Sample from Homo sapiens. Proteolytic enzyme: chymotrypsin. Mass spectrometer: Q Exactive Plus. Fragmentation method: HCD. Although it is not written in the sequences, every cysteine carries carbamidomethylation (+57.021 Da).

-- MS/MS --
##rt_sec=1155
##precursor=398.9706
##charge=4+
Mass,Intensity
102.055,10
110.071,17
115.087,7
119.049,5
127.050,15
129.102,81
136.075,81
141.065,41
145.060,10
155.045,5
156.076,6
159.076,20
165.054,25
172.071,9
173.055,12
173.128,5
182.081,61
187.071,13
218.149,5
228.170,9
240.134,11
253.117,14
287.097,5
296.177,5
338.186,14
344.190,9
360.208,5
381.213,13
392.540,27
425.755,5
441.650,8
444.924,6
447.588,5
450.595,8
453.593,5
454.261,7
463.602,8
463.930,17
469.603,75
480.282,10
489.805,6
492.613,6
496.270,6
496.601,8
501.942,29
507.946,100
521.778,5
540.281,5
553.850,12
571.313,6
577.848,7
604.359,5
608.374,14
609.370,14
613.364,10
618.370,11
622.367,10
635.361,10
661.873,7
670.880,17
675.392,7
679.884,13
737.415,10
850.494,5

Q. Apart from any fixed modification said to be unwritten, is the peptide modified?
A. No, nothing to report.

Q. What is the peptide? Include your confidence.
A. ADGNEKKLEKVKAY
Confidence in the match: secure, 99%

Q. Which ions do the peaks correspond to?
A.
| m/z | ion |
|---|---|
| 507.946 | y13³⁺ |
| 136.075 | Y immonium |
| 469.603 | y12³⁺ |
| 182.081 | y1 |
| 159.076 | a2 |
| 670.880 | b12²⁺ |
| 608.374 | y5 |
| 253.117 | y2 |
| 609.370 | y10-H2O²⁺ |
| 187.071 | b2 |
| 381.213 | y3 |
| 553.850 | y9²⁺ |
| 173.055 | internal DG |
| 618.370 | y10²⁺ |
| 480.282 | y4 |
| 102.055 | E immonium |
| 737.415 | y6 |
| 145.060 | internal DG-CO |
| 172.071 | internal GN |
| 228.170 | internal KV |
| 450.595 | y11³⁺ |
| 661.873 | b12-H2O²⁺ |
| 675.392 | y11²⁺ |
| 489.805 | y8²⁺ |
| 287.097 | internal DGN |
| 360.208 | y6-H2O²⁺ |
| 425.755 | y7²⁺ |
| 447.588 | b12³⁺ |
| 850.494 | y7 |
| 296.177 | y5-NH3²⁺ |

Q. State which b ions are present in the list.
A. b2 and b12.